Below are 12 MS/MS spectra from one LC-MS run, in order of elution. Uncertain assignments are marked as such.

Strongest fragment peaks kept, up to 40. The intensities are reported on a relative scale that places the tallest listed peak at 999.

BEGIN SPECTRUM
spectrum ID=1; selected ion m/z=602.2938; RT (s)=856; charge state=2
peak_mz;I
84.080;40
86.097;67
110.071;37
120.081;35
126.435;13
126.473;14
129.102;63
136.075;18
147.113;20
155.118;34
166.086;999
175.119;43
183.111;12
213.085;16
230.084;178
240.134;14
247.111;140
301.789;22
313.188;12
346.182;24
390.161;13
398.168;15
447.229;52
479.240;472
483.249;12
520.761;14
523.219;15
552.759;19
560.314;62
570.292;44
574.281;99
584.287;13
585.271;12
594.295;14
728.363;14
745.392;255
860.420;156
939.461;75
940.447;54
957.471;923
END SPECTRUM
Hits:
* VM[Oxidation]PN[Deamidated]GQLTGNR (near certain, 99%)
Modifications: oxidation on M2 and deamidation on N4 | Error: +1.4 ppm | Explained intensity: 59% | Species: Sordaria macrospora | Residues the ladder does not order: G5-Q6, G9-N10
What each peak is: 86.097 (immonium L/I) | 175.119 (y1) | 183.111 (b2-CH4SO) | 213.085 (int(PN[Deamidated])) | 247.111 (b2) | 346.182 (y3) | 398.168 (int(PN[Deamidated]GQ)) | 447.229 (y4) | 479.240 (y9^2) | 520.761 (y10-CH4SO^2) | 552.759 (y10^2) | 560.314 (y5) | 570.292 (p-CH4SO^2) | 728.363 (y7-NH3) | 745.392 (y7) | 860.420 (y8) | 939.461 (y9-H2O) | 940.447 (y9-NH3) | 957.471 (y9)

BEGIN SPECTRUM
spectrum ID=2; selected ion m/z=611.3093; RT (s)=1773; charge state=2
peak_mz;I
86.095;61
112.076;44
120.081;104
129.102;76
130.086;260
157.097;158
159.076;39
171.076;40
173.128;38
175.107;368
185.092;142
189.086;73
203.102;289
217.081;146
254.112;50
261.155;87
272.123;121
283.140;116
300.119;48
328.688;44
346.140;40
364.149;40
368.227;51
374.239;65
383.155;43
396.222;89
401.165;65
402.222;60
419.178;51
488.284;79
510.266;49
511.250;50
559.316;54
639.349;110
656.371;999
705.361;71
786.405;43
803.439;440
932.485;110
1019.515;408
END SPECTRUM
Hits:
* TTSEFPANLNK (near certain, 99%)
Modifications: none | Error: +0.3 ppm | Explained intensity: 89% | Species: Sordaria macrospora | Specificity: one end was not made by the enzyme | Residues the ladder does not order: N10-K11
What each peak is: 86.095 (immonium L/I) | 120.081 (immonium F) | 129.102 (y1-H2O) | 130.086 (y1-NH3) | 171.076 (int(TS-H2O)) | 175.107 (a2) | 185.092 (b2-H2O) | 189.086 (int(TS)) | 203.102 (b2) | 217.081 (int(SE)) | 261.155 (y2) | 272.123 (b3-H2O) | 283.140 (int(PAN)) | 328.688 (y6^2) | 346.140 (int(SEF-H2O)) | 364.149 (int(SEF)) | 374.239 (y3) | 396.222 (int(PANL)) | 401.165 (b4-H2O) | 402.222 (y7^2) | 419.178 (b4) | 488.284 (y4) | 510.266 (y9^2) | 559.316 (y5) | 639.349 (y6-NH3) | 656.371 (y6) | 786.405 (y7-NH3) | 803.439 (y7) | 932.485 (y8) | 1019.515 (y9)

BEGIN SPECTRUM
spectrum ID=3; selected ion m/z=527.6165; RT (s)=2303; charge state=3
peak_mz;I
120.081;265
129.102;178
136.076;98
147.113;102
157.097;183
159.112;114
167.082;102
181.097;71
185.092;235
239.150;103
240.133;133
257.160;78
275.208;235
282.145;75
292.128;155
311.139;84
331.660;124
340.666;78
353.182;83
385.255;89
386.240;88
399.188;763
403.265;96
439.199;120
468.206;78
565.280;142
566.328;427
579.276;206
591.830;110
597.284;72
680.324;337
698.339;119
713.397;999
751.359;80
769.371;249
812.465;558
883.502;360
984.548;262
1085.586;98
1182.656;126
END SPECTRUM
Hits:
* PSVDPTTAVFYQKK (near certain, 99%)
Modifications: none | Error: +1.9 ppm | Explained intensity: 86% | Species: Sordaria macrospora | Specificity: one end was not made by the enzyme | Residues the ladder does not order: P1-S2, V3-D4, P5-T6
What each peak is: 120.081 (immonium F) | 129.102 (y1-H2O) | 136.076 (immonium Y) | 147.113 (y1) | 157.097 (a2) | 167.082 (b2-H2O) | 185.092 (b2) | 257.160 (int(QK)) | 275.208 (y2) | 292.128 (int(YQ)) | 311.139 (int(FY)) | 385.255 (y3-H2O) | 386.240 (y3-NH3) | 399.188 (b4) | 403.265 (y3) | 439.199 (int(FYQ)) | 566.328 (y4) | 579.276 (b6-H2O) | 591.830 (y10^2) | 597.284 (b6) | 680.324 (b7-H2O) | 698.339 (b7) | 713.397 (y5) | 751.359 (b8-H2O) | 769.371 (b8) | 812.465 (y6) | 883.502 (y7) | 984.548 (y8) | 1182.656 (y10)

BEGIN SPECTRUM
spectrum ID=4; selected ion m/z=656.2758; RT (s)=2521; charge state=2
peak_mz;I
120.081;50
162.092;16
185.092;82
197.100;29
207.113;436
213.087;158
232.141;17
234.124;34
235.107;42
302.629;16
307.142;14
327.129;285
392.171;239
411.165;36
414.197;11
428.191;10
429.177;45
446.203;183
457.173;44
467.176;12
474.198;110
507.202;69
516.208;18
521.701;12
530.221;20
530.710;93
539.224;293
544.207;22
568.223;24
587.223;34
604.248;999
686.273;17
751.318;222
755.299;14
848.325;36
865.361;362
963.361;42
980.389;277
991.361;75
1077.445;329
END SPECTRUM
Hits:
* SFPDNFPDC[Carbamidomethyl]GR (near certain, 99%)
Modifications: carbamidomethylation on C9 | Error: +1.6 ppm | Explained intensity: 88% | Species: Sordaria macrospora | Specificity: one end was not made by the enzyme | Residues the ladder does not order: S1-F2, G10-R11
What each peak is: 120.081 (immonium F) | 185.092 (int(PD-CO)) | 207.113 (a2) | 213.087 (int(PD)) | 232.141 (y2) | 235.107 (b2) | 302.629 (y5^2) | 327.129 (int(PDN)) | 392.171 (y3) | 429.177 (b4-H2O) | 474.198 (int(FPDN)) | 507.202 (y4) | 530.221 (y9-H2O^2) | 530.710 (y9-NH3^2) | 539.224 (y9^2) | 544.207 (b5-NH3) | 587.223 (y5-NH3) | 604.248 (y5) | 686.273 (int(PDNFPD)) | 751.318 (y6) | 865.361 (y7) | 963.361 (y8-NH3) | 980.389 (y8) | 1077.445 (y9)

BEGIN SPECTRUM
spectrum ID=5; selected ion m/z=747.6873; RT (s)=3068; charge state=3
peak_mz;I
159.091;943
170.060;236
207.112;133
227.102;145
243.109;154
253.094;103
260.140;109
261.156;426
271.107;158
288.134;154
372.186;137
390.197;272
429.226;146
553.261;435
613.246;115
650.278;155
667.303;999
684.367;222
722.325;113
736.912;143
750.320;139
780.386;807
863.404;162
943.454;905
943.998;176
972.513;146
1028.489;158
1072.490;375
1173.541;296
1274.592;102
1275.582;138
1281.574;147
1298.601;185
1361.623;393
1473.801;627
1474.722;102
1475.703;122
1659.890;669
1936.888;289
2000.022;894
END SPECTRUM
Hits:
* WTQVN[Deamidated]HLSTTEYLNYEGGK (likely, 65%)
* WTQ[Deamidated]VNHLSTTEYLNYEGGK (long shot, 30%)
The fragments leave the site open.
Species: Sordaria macrospora
What each peak is, taking the likeliest candidate: 159.091 (immonium W) | 253.094 (int(N[Deamidated]H)) | 260.140 (a2) | 261.156 (y3) | 288.134 (b2) | 372.186 (y4-H2O) | 390.197 (y4) | 553.261 (y5) | 650.278 (y6-NH3) | 667.303 (y6) | 722.325 (b12-H2O^2) | 750.320 (b6-NH3) | 780.386 (y7) | 863.404 (b7-NH3) | 943.454 (y8) | 1072.490 (y9) | 1173.541 (y10) | 1274.592 (y11) | 1281.574 (b11-NH3) | 1298.601 (b11) | 1361.623 (y12) | 1474.722 (y13) | 1936.888 (y17-NH3)

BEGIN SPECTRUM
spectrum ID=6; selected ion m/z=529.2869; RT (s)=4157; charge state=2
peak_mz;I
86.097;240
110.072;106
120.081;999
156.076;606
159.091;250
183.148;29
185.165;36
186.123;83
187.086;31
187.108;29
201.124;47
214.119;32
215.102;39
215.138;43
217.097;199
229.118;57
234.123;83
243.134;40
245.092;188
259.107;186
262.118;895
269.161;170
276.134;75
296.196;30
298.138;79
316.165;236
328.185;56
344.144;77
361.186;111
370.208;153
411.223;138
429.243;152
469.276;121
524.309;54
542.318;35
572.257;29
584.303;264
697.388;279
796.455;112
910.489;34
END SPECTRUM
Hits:
* FNVLDVTLH (near certain, 99%)
Modifications: none | Error: -1.1 ppm | Explained intensity: 74% | Species: Sordaria macrospora | Specificity: one end was not made by the enzyme | Residues the ladder does not order: none
What each peak is: 86.097 (immonium L/I) | 110.072 (immonium H) | 120.081 (immonium F) | 156.076 (y1) | 186.123 (int(NV-CO)) | 187.108 (int(DV-CO)) | 201.124 (int(VT)) | 214.119 (int(NV)) | 215.102 (int(DV)) | 215.138 (int(TL)) | 229.118 (int(LD)) | 234.123 (a2) | 245.092 (b2-NH3) | 262.118 (b2) | 269.161 (y2) | 328.185 (int(VLD)) | 361.186 (b3) | 370.208 (y3) | 469.276 (y4) | 584.303 (y5) | 697.388 (y6) | 796.455 (y7) | 910.489 (y8)

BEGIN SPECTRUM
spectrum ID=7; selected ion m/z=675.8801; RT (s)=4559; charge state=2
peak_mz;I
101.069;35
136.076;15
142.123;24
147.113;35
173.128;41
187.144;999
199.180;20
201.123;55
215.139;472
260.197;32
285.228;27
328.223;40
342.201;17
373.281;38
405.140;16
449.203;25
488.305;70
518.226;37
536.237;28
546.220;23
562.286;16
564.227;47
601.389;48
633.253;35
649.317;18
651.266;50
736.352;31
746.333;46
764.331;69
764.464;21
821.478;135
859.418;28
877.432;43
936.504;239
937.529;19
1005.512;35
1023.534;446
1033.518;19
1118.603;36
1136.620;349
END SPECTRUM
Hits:
* TILSN[Deamidated]GYLDIIK (near certain, 99%)
Modifications: deamidation on N5 | Error: +1.0 ppm | Explained intensity: 82% | Species: Sordaria macrospora | Residues the ladder does not order: T1-I2, G6-Y7
What each peak is: 136.076 (immonium Y) | 147.113 (y1) | 173.128 (int(LS-CO)) | 187.144 (a2) | 201.123 (int(LS)) | 215.139 (b2) | 260.197 (y2) | 328.223 (b3) | 342.201 (int(LDI)) | 373.281 (y3) | 449.203 (int(N[Deamidated]GYL)) | 488.305 (y4) | 601.389 (y5) | 821.478 (y7) | 936.504 (y8) | 1023.534 (y9) | 1118.603 (y10-H2O) | 1136.620 (y10)

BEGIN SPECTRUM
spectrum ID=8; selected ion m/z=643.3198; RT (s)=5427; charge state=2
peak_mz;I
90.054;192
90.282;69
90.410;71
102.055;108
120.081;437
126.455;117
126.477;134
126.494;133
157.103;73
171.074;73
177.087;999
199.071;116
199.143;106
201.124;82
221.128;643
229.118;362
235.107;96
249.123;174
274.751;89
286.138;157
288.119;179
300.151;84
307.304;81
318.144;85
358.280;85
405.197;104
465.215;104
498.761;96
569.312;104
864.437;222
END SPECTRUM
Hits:
* TFSFIGEVVESA (very likely, 85%)
Modifications: none | Error: +1.0 ppm | Explained intensity: 71% | Species: Sordaria macrospora | Specificity: one end was not made by the enzyme | Residues the ladder does not order: T1-F2, S3-V8, V9-E10
What each peak is: 90.054 (y1) | 102.055 (immonium E) | 120.081 (immonium F) | 177.087 (y2) | 199.143 (int(VV)) | 201.124 (int(EV-CO)) | 221.128 (a2) | 229.118 (int(EV)) | 235.107 (int(FS)) | 249.123 (b2) | 286.138 (int(GEV)) | 288.119 (y3-H2O) | 318.144 (b3-H2O) | 405.197 (y4) | 465.215 (b4-H2O)

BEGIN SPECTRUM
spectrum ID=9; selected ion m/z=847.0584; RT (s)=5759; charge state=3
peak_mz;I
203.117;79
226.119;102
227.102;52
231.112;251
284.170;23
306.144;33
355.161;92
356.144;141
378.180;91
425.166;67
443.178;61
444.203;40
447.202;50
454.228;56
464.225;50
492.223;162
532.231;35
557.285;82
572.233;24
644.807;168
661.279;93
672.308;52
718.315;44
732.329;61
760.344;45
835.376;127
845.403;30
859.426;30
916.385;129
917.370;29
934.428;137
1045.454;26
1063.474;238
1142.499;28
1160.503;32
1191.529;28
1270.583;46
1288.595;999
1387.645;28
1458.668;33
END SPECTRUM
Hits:
* [Delta:H(2)C(2)]-FGFNPEESFAVPQEVYDLC[Carbamidomethyl]HK (very likely, 90%)
Modifications: an acetaldehyde adduct on the N-terminus and carbamidomethylation on C19 | Error: +0.3 ppm | Explained intensity: 89% | Species: Sordaria macrospora | Residues the ladder does not order: F1-G2, P5-E6, E7-A10, H20-K21
What each peak is: 203.117 (a2) | 226.119 (int(PQ)) | 227.102 (int(PE)) | 231.112 (b2) | 284.170 (y2) | 306.144 (int(SFA)) | 355.161 (int(PQE)) | 356.144 (int(PEE)) | 378.180 (b3) | 443.178 (int(PEES)) | 444.203 (y3) | 454.228 (int(VPQE)) | 464.225 (a4) | 492.223 (b4) | 557.285 (y4) | 644.807 (y10^2) | 661.279 (int(PEESFA)) | 672.308 (y5) | 718.315 (b6) | 835.376 (y6) | 916.385 (b8-H2O) | 917.370 (b8-NH3) | 934.428 (y7) | 1063.474 (y8) | 1191.529 (y9) | 1270.583 (y10-H2O) | 1288.595 (y10) | 1387.645 (y11) | 1458.668 (b13-H2O)

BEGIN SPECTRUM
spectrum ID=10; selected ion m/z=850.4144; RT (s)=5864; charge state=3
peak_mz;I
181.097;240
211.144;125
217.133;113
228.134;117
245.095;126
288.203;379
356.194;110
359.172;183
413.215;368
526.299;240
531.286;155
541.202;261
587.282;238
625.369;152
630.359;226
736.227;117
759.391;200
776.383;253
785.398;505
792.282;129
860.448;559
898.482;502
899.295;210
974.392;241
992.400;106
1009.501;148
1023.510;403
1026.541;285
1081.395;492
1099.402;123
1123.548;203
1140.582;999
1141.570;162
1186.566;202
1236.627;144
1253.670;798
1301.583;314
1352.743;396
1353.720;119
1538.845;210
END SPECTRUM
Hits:
* ISSYDPLPFNLDYYTEVQDLR selected as M+1 (very likely, 90%)
Modifications: none | Explained intensity: 29% | Species: Sordaria macrospora | Residues the ladder does not order: I1-L7, P8-L11, Q18-D19, L20-R21
What each peak is: 288.203 (y2) | 359.172 (int(PFN)) | 531.286 (y4) | 587.282 (int(PFNLD)) | 630.359 (y5) | 759.391 (y6) | 776.383 (b7) | 860.448 (y7) | 1023.510 (y8) | 1186.566 (y9) | 1301.583 (y10)

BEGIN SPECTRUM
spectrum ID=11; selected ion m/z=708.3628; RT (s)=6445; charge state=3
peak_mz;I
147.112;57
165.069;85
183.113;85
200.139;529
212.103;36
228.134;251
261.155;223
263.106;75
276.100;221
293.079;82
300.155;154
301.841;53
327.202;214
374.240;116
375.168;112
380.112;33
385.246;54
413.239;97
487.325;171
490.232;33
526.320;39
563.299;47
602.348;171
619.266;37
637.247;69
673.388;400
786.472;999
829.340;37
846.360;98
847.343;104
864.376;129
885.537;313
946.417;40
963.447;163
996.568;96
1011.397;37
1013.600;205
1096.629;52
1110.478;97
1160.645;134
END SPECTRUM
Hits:
* NLVM[Dioxidation]ESSAVM[Oxidation]QVLADLLNK (very likely, 90%)
Modifications: dioxidation on M4 and oxidation on M10 | Error: +0.7 ppm | Explained intensity: 91% | Species: Sordaria macrospora | Residues the ladder does not order: N1-L2, S6-A8
What each peak is: 147.112 (y1) | 200.139 (a2) | 228.134 (b2) | 261.155 (y2) | 263.106 (int(VM[Dioxidation])) | 276.100 (int(M[Oxidation]Q)) | 293.079 (int(M[Dioxidation]E)) | 300.155 (int(LAD)) | 327.202 (b3) | 374.240 (y3) | 375.168 (int(VM[Oxidation]Q)) | 380.112 (int(M[Dioxidation]ES)) | 413.239 (int(LADL)) | 487.325 (y4) | 490.232 (b4) | 602.348 (y5) | 619.266 (b5) | 673.388 (y6) | 786.472 (y7) | 846.360 (b8-H2O) | 847.343 (b8-NH3) | 864.376 (b8) | 885.537 (y8) | 946.417 (b9-NH3) | 963.447 (b9) | 996.568 (y9-NH3) | 1013.600 (y9) | 1096.629 (y10-CH4SO) | 1110.478 (b10) | 1160.645 (y10)

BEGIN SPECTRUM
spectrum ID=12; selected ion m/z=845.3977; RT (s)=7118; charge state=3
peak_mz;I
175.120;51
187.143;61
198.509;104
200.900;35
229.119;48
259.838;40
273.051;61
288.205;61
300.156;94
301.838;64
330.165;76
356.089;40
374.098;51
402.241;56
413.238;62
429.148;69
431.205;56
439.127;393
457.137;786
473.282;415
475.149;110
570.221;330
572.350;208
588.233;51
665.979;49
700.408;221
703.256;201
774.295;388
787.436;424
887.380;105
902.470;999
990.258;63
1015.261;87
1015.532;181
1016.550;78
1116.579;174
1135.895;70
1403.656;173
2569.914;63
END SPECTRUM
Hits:
* C[Pyro-carbamidomethyl]ETTLDALLMDGDTLDSGAVANLR (likely, 75%)
What each peak is: 175.120 (y1) | 229.119 (int(LD)) | 273.051 (b2) | 288.205 (y2) | 300.156 (int(LDA)) | 330.165 (int(TLD)) | 356.089 (b3-H2O) | 374.098 (b3) | 402.241 (y3) | 413.238 (int(LDAL)) | 457.137 (b4-H2O) | 473.282 (y4) | 475.149 (b4) | 570.221 (b5-H2O) | 572.350 (y5) | 588.233 (b5) | 700.408 (y7) | 703.256 (b6) | 774.295 (b7) | 787.436 (y8) | 887.380 (b8) | 902.470 (y9) | 1116.579 (y11) | 1403.656 (y14)

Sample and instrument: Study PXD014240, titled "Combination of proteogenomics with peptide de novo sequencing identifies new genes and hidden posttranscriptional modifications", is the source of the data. Sample origin: Sordaria macrospora. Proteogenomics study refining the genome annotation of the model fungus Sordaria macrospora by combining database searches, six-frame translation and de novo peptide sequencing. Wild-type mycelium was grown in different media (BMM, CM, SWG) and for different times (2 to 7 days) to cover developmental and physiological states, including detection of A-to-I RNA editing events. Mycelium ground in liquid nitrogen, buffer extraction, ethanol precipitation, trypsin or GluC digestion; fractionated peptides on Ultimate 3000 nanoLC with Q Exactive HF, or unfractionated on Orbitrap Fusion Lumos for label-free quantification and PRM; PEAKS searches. Protein cleavage by trypsin.